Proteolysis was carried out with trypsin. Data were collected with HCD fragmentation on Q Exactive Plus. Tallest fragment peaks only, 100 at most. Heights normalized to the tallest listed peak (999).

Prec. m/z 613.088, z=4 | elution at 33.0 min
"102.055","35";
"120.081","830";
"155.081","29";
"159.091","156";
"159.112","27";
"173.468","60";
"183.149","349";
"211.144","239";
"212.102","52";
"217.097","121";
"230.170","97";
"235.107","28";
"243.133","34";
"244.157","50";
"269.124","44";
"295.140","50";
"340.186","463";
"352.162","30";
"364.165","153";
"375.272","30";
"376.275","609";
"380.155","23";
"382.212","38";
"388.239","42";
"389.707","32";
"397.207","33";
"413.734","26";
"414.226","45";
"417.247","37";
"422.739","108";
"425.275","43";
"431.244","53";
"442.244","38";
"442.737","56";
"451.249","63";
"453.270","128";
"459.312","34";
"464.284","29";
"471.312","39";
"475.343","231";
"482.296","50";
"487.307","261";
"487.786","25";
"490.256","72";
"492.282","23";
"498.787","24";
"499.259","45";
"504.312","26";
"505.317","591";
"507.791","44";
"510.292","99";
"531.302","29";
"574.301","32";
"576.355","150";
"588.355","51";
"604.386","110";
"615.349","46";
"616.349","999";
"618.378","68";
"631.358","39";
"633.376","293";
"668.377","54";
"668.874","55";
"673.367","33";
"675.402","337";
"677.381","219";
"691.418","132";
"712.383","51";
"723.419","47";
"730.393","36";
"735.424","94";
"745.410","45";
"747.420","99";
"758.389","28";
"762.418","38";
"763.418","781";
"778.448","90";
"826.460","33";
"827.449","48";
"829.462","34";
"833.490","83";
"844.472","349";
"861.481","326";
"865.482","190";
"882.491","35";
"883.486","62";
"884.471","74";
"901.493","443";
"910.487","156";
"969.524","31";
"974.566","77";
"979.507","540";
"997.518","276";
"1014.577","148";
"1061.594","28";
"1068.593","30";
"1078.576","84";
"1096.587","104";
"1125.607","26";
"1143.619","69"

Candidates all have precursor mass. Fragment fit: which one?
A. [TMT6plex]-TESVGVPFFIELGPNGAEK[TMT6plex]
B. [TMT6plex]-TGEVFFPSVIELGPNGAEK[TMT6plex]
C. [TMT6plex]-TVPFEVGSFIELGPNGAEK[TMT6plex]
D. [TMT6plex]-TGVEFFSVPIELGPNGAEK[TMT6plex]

Answer: D ([TMT6plex]-TGVEFFSVPIELGPNGAEK[TMT6plex]). The number of matched b and y ions is 12 for A, 16 for B, 12 for C and 20 for D.

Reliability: 0.99
Fragment ions: imm E 102.055, imm F 120.081, int(GP) 155.081, int(PI-CO) 183.149, int(PI) 211.144, int(PN) 212.102, int(FS-H2O) 217.097, tag ion 230.170, int(FS) 235.107, int(IE) 243.133, y2-H2O 2+ 244.157, int(GPN) 269.124, int(PIE) 340.186, y1 376.275, b2 388.239, int(ELGP) 397.207, y6-H2O 2+ 413.734, y6-NH3 2+ 414.226, y6 2+ 422.739, y7-H2O 2+ 442.244, y7-NH3 2+ 442.737, y7 2+ 451.249, int(PIEL) 453.270, a3 459.312, b3 487.307, y8-H2O 2+ 498.787, y2 505.317, y8 2+ 507.791, int(PIELG) 510.292, y3 576.355, a4 588.355, b4 616.349, y4 633.376, y11-H2O 2+ 668.377, y11-NH3 2+ 668.874, y11 2+ 677.381, y5-NH3 730.393, a5 735.424, b5-H2O 745.410, y5 747.420, b5 763.418, y6-H2O 826.460, y6-NH3 827.449, y6 844.472, a6 882.491, y7-H2O 883.486, y7-NH3 884.471, y7 901.493, b6 910.487, a7 969.524, b7-H2O 979.507, b7 997.518, y8 1014.577, a8 1068.593, b8-H2O 1078.576, b8 1096.587, y9-H2O 1125.607, y9 1143.619
Probable co-eluting peptide: [TMT6plex]-LGAFGWLSSSEVK[TMT6plex], charge 3, m/z 613.68; its peaks: b3 471.312, y2 475.343, y3 604.386, b4 618.378, b5 675.402, y4 691.418, y5 778.448, b6 861.481, y6 865.482, b7 974.566, b8 1061.594